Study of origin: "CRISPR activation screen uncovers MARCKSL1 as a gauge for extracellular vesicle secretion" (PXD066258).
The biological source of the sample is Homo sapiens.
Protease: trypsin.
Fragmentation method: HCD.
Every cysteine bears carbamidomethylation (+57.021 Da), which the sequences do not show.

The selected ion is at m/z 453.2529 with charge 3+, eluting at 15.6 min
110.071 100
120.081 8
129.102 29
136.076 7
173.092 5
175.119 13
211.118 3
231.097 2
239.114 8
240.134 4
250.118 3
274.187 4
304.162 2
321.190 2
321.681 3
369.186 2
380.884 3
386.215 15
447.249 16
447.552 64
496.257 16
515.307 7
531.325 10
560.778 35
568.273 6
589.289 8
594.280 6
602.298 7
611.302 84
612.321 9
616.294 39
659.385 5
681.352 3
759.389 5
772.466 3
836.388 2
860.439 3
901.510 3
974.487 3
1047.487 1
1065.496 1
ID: EAQKELQEKVR [fairly confident, 90%]
Theoretical neutral mass: 1356.7361 Da | Mass error: +0.5 ppm | Backbone bonds with an ion: 7 of 10 | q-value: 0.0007 | Species: Homo sapiens
Interpreted peaks: 447.249 prec-H2O(3+); 175.119 y1; 531.325 y4; 515.307 y8(2+); 568.273 b5-H2O; 173.092 a2; 659.385 y5; 274.187 y2; 681.352 b6-H2O; 772.466 y6; 321.681 y5-NH3(2+); 901.510 y7; 321.190 y5-H2O(2+)